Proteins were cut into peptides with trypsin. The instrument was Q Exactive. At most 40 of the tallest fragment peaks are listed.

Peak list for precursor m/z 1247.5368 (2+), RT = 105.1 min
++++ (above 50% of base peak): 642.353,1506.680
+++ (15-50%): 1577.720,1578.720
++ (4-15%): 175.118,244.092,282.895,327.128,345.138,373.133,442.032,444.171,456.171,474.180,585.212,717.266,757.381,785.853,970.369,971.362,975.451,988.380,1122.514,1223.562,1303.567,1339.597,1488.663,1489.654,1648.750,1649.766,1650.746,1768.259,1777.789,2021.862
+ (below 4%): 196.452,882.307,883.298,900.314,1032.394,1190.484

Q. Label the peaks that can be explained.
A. 175.12 is y1, 244.09 is b2, 327.13 is b3-H2O, 345.14 is b3, 373.13 is int(ENE), 444.17 is int(NEEA), 456.17 is b4-H2O, 474.18 is b4, 642.35 is y5, 717.27 is b6, 757.38 is y6, 900.31 is b8-NH3, 970.37 is b9-H2O, 975.45 is y8, 988.38 is b9, 1122.51 is y9, 1223.56 is y10, 1488.66 is y13-H2O, 1489.65 is y13-NH3, 1506.68 is y13, 1577.72 is y14, 1578.72 is y14 isotope, 1648.75 is y15, 1649.77 is y15 isotope, 1777.79 is y16

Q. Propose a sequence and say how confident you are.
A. DQTENEEAAPADTFSMDPQLER
P(correct): 99%
Next best: none close

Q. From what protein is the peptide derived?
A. Dynamin-2 (DNM2, A0A671YUL6), residues 647 to 668.

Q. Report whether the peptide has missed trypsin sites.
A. It has none.

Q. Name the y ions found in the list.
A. y1, y5, y6, y8, y9, y10, y13, y14, y15 and y16.